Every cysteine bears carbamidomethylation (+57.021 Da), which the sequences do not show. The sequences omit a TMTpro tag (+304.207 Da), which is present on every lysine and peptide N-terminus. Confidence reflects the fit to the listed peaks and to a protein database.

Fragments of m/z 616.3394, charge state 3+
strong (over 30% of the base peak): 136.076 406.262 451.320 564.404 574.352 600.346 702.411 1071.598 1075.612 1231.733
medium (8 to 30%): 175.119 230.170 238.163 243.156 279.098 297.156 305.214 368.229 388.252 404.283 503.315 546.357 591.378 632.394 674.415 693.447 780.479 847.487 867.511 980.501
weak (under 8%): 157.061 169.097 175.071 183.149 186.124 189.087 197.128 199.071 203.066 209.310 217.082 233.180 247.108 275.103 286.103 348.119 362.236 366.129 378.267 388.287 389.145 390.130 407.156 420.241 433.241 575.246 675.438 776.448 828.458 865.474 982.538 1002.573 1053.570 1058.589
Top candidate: TPAQYDSSELK, probability 99%
Mass error: -0.3 ppm
Intensity explained: 63%
Bond coverage: 10 of 10
Protein match: Annexin (ANXA2, A0A9F2WG30)
Organism: Python bivittatus
Neutral mass: 1845.996 Da
Annotation:
imm. Y: 136.076
int. SS-H2O: 157.061
int. PA: 169.097
int. SS: 175.071
int. SE-CO: 189.087
int. SE-H2O: 199.071
int. DS: 203.066
int. SE: 217.082
int. YD: 279.098
int. PAQ: 297.156
cleaved tag: 305.214
int. YDS-H2O: 348.119
int. YDS: 366.129
a1+: 378.267
b1+: 406.262
int. QYD: 407.156
y1+: 451.320
b2+: 503.315
a3+: 546.357
y2+: 564.404
b3+: 574.352
int. PAQYD: 575.246
a4+: 674.415
y3-H2O+: 675.438
y3+: 693.447
b4+: 702.411
y4+: 780.479
b5+: 865.474
y5+: 867.511
b6+: 980.501
y6+: 982.538

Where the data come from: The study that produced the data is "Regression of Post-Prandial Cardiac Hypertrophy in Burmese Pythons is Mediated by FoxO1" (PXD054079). Organism: Python bivittatus. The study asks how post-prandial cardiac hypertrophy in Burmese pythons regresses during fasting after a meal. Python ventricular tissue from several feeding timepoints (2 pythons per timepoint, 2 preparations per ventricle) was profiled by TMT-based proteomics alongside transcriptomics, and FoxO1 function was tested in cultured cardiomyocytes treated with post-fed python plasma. The sample: material: heart ventricle tissue; mixed: pooled feeding timepoints (TMT multiplex). Enzyme: trypsin. Note that the instrument was Q Exactive HF-X. Peaks come from MaxQuant's processed lists, in which most multiply charged fragments are given as 1+.